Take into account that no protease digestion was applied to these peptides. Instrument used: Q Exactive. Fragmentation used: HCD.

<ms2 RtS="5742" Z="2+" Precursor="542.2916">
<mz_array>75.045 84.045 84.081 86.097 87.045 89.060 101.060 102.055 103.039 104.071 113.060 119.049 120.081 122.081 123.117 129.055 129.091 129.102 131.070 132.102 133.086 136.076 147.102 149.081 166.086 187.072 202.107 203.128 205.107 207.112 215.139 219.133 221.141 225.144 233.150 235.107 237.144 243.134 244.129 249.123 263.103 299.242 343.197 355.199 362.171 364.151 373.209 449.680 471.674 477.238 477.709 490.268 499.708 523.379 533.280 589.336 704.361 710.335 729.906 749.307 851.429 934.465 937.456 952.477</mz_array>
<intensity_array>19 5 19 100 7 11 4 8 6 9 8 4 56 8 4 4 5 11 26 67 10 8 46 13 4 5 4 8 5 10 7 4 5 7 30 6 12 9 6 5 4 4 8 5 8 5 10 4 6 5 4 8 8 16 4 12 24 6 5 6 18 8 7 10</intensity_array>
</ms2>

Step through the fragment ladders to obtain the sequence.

The precursor ion (m/z 542.2916, charge 2+) has a neutral mass of 1082.569 Da.

b series (read from the N-terminus; start 1.007, a proton):
b2 244.129: +243.122 = possibly D + K, or R + S (order not shown)
b3 343.197: +99.068 = V
b4 490.268: +147.071 = F
b5 589.336: +99.068 = V
b6 704.361: +115.025 = D
b7 851.429: +147.068 = F
b8 952.477: +101.048 = T
Gap between the last b ion and the whole peptide (MH+, less water): 113.09 = L/I

So far the sequence reads [243.122]VFVDFTL, with masses in place of the unread parts. Each L may be isoleucine.

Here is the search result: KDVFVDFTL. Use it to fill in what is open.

- KD: calculated 243.122, observed 243.122
Its calculated mass is 1082.565 Da, and the precursor gives 1082.569.

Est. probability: 99%
Peak assignments: 84.081 -> imm K-NH3 | 86.097 -> imm L/I | 120.081 -> imm F | 132.102 -> y1 | 215.139 -> y2-H2O | 233.150 -> y2 | 235.107 -> DF-CO internal | 244.129 -> b2 | 249.123 -> FT internal | 263.103 -> DF internal | 343.197 -> b3 | 362.171 -> DVF internal | 364.151 -> DFT internal | 477.238 -> y4-H2O | 490.268 -> b4 | 533.280 -> precursor-H2O++ | 589.336 -> b5 | 704.361 -> b6 | 851.429 -> b7 | 934.465 -> b8-H2O | 952.477 -> b8